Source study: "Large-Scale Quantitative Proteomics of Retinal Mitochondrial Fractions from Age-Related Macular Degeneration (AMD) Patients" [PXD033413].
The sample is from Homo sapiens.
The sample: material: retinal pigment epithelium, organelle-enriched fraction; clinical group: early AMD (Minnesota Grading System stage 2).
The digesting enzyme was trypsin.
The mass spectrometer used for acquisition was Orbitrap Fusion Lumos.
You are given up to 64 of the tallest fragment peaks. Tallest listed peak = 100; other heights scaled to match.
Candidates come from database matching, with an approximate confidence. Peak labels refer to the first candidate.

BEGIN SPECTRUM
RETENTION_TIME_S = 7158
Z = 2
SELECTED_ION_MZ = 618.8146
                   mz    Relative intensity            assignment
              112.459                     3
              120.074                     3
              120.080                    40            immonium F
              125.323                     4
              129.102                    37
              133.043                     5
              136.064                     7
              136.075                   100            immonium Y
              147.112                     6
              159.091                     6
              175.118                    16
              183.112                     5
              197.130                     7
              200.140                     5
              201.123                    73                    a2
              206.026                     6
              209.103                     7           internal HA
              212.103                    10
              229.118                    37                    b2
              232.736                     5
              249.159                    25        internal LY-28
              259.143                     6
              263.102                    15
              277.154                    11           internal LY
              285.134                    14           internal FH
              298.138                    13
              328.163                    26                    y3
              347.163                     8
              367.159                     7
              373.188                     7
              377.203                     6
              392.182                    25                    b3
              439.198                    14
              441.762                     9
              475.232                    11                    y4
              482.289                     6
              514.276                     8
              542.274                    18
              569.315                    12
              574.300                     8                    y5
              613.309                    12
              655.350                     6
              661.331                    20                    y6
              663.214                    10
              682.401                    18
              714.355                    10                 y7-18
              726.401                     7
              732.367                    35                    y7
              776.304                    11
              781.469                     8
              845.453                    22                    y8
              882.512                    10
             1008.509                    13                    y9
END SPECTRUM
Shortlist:
  DLYLASVFHAT | 99%
PTMs: none
Precursor error: -3.2 ppm
Protein match: Serpin H1 (SERPINH1, P50454)
Residues: 345-355
Species: Homo sapiens
Precursor neutral mass: 1235.615 Da
Order taken from the database: D1-L2, H9-T11